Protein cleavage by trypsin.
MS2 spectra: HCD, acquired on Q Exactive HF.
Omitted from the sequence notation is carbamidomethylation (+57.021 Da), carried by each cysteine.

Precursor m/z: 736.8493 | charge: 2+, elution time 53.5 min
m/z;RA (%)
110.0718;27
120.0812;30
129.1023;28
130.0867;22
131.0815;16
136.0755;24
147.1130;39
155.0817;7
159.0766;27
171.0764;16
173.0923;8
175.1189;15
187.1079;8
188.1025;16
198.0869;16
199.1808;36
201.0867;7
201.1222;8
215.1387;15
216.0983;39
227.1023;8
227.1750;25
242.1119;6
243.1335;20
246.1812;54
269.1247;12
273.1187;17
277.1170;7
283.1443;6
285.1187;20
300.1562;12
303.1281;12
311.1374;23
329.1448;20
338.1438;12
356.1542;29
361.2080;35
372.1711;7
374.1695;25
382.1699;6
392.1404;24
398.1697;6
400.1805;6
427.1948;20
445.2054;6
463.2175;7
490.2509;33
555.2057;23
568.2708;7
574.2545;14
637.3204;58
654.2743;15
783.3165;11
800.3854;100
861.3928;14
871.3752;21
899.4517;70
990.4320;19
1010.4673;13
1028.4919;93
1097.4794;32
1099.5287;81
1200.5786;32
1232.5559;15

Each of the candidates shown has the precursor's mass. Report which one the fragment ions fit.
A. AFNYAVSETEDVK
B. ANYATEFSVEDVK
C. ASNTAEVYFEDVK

C.

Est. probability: 0.99
Explained peaks: y6 (800.3854) | y8 (1028.4919) | y9 (1099.5287) | y7 (899.4517) | y5 (637.3204) | y2 (246.1812) | int(NT) (216.0983) | y1 (147.1130) | y3 (361.2080) | y4 (490.2509) | y10 (1200.5786) | imm. F (120.0812) | b4-H2O (356.1542) | y1-H2O (129.1023) | b2 (159.0766) | b4 (374.1695) | imm. Y (136.0755) | int(YFED) (555.2057) | int(YF) (311.1374) | y1-NH3 (130.0867) | b5-H2O (427.1948) | int(SNT-H2O) (285.1187) | b3 (273.1187) | a2 (131.0815) | int(NT-CO) (188.1025) | int(NT-H2O) (198.0869) | int(SNT) (303.1281) | int(AEV) (300.1562) | int(TA) (173.0923) | int(TA-H2O) (155.0817) | int(FE) (277.1170) | int(AE) (201.0867) | int(AEVY) (463.2175) | b5 (445.2054) | int(YF-CO) (283.1443)